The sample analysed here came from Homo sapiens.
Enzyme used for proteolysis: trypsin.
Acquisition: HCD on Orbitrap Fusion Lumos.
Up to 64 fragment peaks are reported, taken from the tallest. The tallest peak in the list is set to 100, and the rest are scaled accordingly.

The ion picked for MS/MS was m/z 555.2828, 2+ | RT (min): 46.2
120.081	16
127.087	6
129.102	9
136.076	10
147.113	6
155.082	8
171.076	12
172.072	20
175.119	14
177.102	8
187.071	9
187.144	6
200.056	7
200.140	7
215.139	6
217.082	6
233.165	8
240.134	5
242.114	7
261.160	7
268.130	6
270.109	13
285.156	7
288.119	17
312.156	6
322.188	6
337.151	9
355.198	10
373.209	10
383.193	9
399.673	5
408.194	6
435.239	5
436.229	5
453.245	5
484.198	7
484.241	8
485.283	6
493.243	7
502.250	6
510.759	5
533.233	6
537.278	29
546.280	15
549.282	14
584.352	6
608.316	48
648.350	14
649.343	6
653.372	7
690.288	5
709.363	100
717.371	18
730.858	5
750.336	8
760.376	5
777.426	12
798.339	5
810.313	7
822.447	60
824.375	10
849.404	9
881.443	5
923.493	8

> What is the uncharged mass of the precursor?
Subtract 1.00728 from the m/z and multiply the result by 2: 1108.551 Da.

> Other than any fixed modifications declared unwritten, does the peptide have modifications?
No, nothing to report.

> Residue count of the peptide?
10 amino acid residues.

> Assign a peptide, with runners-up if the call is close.
ADTLTATNFR (99%)

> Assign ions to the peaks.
{"y1": 175.119, "y2": 322.188, "y3": 436.229, "y4": 537.278, "y5": 608.316, "y6": 709.363, "y7": 822.447, "y8": 923.493, "b2": 187.071, "b3": 288.119, "b5": 502.250, "y8-H2O²⁺": 453.245, "y9-H2O²⁺": 510.759, "b3-H2O": 270.109, "b4-H2O": 383.193, "b5-H2O": 484.241, "p-H2O²⁺": 546.280, "TL-CO internal": 187.144, "TL internal": 215.139, "DT internal": 217.082, "Imm-F": 120.081}

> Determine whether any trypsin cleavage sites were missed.
The peptide contains none.

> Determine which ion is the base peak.
The identity of the m/z 709.363 peak is y6: the last 6 residues (TATNFR), charge 1+.

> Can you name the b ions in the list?
b2, b3 and b5.

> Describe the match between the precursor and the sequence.
The calculated m/z is 555.2829, so the error is -0.2 ppm.